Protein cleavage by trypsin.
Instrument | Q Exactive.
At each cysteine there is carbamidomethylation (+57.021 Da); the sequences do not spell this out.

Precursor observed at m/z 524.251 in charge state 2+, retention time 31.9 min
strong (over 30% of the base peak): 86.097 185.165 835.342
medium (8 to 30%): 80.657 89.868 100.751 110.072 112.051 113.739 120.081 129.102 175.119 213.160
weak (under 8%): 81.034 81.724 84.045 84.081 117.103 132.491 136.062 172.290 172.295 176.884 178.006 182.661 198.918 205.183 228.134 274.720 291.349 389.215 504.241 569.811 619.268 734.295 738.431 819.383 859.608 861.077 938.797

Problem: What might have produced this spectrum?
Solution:
#1 VITDDDVDR (prob. 0.99)

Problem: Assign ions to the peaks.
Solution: {"y1": 175.12, "y3": 389.22, "y4": 504.24, "y5": 619.27, "y6": 734.30, "y7": 835.34, "b2": 213.16, "a2": 185.17, "imm L/I": 86.10}

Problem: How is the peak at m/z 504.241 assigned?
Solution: m/z 504.241, ion y4, the last 4 residues (DVDR), charge 1+.

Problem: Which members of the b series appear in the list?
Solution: b2.

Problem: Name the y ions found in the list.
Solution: y1, y3, y4, y5, y6 and y7.

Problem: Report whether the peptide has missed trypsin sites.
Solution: Zero.